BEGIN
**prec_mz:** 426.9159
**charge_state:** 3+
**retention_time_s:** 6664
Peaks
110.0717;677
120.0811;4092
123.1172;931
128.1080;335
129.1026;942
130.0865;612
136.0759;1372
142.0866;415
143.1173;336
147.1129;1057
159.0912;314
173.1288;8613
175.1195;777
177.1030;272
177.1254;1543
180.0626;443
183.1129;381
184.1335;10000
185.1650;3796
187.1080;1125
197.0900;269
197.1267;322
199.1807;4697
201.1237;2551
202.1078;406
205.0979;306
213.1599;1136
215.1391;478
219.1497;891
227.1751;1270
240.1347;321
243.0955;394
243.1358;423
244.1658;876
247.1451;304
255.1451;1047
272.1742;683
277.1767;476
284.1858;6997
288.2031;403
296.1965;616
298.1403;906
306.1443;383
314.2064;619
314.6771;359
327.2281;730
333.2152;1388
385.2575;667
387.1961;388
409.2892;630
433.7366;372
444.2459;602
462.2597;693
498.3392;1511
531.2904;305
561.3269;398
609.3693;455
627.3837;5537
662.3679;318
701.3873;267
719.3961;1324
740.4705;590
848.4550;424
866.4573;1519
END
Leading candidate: SLLVFGTVEK(+58.01)K, probability 75%
Neutral mass: 1277.726 Da
Peaks accounted for: imm F = 120.0811; y1-18 = 129.1026; y1-17 = 130.0865; y1 = 147.1129; a2 = 173.1288; b2-18 = 183.1129; b2 = 201.1237; b3-18 = 296.1965; int. FGT = 306.1443; b3 = 314.2064; y2 = 333.2152; y7(2+) = 433.7366; y3-18 = 444.2459; y3 = 462.2597; y9-17(2+) = 531.2904; y4 = 561.3269; y5 = 662.3679; y6-18 = 701.3873; y6 = 719.3961; y7-18 = 848.4550; y7 = 866.4573

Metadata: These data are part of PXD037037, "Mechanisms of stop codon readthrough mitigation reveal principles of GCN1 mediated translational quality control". The study's record names Caenorhabditis elegans and Homo sapiens. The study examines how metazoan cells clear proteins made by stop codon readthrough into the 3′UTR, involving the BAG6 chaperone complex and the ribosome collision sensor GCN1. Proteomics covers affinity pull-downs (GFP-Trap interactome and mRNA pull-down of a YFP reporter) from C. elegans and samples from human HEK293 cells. Proteolysis: trypsin. The mass spectrometer used was Q Exactive HF, with HCD as the fragmentation method.